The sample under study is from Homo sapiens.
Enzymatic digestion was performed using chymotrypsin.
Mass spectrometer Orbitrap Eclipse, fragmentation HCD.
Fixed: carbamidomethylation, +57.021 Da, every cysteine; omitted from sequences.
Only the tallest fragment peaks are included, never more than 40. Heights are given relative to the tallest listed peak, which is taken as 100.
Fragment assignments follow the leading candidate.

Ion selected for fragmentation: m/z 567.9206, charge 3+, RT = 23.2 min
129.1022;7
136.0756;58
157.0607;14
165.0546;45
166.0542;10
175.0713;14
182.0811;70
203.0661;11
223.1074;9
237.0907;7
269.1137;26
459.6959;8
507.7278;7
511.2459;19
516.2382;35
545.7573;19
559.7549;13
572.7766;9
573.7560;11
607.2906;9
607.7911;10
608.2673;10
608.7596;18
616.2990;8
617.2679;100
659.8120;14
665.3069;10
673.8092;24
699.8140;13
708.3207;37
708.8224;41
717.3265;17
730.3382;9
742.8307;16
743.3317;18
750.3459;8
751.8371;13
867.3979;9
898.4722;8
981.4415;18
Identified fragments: y1 +Y 182.0811, y2 +S 269.1137, y12²⁺ 750.3459, b2 +SD 203.0661, b6 730.3382, b7 +H 867.3979, b8 +N 981.4415, b9²⁺ +H 559.7549, b10²⁺ +D 617.2679, b11²⁺ +L 673.8092, b12²⁺ +S 717.3265, b10-H2O²⁺ 608.2673, b10-NH3²⁺ 608.7596, b12-H2O²⁺ 708.3207, b13-H2O²⁺ 751.8371, a2 175.0713, imm. Y 136.0756, b12-H2O²⁺+i 708.8224
Peptide call: SDIEERHNHDLSSY [confident]
Molecular formula: C70H104N22O28; Intensity explained: 62%; Bonds covered: 9 of 13; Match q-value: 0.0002; Protein: Neurofilament medium polypeptide (NEFM, P07197); Protein's organism: Homo sapiens